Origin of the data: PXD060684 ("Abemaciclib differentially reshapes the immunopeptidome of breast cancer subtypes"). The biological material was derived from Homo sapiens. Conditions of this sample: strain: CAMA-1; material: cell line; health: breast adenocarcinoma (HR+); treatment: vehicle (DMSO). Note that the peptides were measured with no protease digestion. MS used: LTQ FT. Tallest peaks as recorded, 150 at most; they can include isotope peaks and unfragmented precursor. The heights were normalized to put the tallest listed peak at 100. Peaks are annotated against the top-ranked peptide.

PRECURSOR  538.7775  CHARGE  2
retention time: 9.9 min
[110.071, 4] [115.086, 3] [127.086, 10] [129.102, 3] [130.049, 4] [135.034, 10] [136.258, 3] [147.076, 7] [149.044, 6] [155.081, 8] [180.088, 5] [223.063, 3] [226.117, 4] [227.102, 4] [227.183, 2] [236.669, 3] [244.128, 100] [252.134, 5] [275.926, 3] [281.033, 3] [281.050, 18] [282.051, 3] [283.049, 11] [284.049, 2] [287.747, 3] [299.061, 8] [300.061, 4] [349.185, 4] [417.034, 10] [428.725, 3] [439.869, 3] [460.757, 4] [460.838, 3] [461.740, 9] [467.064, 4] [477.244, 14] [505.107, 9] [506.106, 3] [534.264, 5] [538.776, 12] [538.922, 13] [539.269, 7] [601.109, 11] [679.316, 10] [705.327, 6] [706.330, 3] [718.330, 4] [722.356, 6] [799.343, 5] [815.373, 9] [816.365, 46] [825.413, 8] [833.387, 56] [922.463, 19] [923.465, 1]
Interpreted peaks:
147.076	y1 +Q
244.128	y2 +P
825.413	y8
922.463	y9 +P
461.740	y9++
155.081	b2 +GP
252.134	b3 +P
349.185	b4 +P
477.244	b5 +Q
534.264	b6 +G
705.327	b8 +GN
130.049	y1-NH3
226.117	y2-H2O
227.102	y2-NH3
127.086	a2
538.776	prec++
706.330	b8 isotope
923.465	y9 isotope
Sequence: GPPPQGGNKPQ, probability 99%
Calculated monoisotopic mass: 1075.5411 Da | Mass error: -0.6 ppm | Share of listed intensity explained: 42% | Cleavages seen: 8 of 10 | Precursor neutral mass: 1075.540 Da